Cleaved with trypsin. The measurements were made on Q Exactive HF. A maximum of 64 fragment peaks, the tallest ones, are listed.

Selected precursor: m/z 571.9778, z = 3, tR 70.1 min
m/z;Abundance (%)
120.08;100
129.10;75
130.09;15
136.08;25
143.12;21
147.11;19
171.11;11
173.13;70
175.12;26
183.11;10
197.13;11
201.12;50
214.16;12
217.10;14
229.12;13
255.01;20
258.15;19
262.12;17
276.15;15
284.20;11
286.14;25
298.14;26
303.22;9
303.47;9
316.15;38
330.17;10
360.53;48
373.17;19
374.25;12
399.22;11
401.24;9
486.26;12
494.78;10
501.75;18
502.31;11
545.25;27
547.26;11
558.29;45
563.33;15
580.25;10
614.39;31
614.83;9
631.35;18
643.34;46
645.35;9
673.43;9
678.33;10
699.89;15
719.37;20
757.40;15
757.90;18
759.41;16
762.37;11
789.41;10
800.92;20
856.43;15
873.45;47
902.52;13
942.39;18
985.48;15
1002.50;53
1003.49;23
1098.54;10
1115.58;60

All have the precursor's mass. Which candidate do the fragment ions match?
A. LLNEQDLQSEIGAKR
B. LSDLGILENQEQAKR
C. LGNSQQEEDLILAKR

Answer: B
Compare the matched b and y ions: 4 for A, 19 for B and 5 for C.

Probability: 0.99
Peak assignments:
a2 173.13
y9 1115.58
y8 1002.50
b2 201.12
y7 873.45
y11++ 643.34
y9++ 558.29
b3 316.15
y1 175.12
b3-H2O 298.14
internal-DLG 286.14
internal-LG-CO 143.12
y14++ 800.92
internal-SDLG 373.17
y13++ 13C 757.90
y5 631.35
y8++ 501.75
y6 759.41
y7-NH3 856.43
y12++ 699.89
y13++ 757.40
y8-NH3 985.48
internal-DL 229.12
b5 486.26
y3 374.25
y4 502.31
internal-LG 171.11
internal-LGI 284.20
internal-DLGI 399.22
b2-H2O 183.11
y2 303.22
y10++ 614.83